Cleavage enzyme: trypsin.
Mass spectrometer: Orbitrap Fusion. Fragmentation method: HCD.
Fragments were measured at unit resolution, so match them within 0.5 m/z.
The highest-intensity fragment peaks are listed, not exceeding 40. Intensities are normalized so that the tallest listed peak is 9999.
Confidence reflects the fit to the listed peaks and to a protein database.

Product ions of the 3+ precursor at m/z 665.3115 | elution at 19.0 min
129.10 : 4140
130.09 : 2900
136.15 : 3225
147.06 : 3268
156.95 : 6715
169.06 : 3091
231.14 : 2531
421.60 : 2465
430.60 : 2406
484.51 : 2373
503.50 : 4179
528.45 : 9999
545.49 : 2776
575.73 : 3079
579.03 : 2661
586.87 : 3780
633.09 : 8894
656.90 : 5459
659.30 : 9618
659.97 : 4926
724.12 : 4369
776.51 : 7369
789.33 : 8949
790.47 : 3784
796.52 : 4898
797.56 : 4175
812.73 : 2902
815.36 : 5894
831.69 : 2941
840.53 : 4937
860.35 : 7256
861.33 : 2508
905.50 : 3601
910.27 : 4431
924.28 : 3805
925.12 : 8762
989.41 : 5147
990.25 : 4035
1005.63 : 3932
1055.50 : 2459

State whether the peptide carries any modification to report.
The answer is no.

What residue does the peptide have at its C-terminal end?
K, that is, lysine.

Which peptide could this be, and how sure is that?
1) EREDSGDAETQAFRSPAK | high

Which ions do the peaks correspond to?
y1 147.06
y7 776.51
y9 1005.63
y9^2 503.50
b7 789.33
b8 860.35
b8^2 430.60
b9 989.41
b10^2 545.49
b15^2 840.53
y1-H2O 129.10
b15-H2O^2 831.69
prec-H2O^3 659.30
b8+i 861.33
b9+i 990.25

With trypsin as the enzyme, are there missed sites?
After R2 and R14; 2 in total.

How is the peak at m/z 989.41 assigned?
The ion at m/z 989.41 is b9, corresponding to the first 9 residues (EREDSGDAE), charge 1+.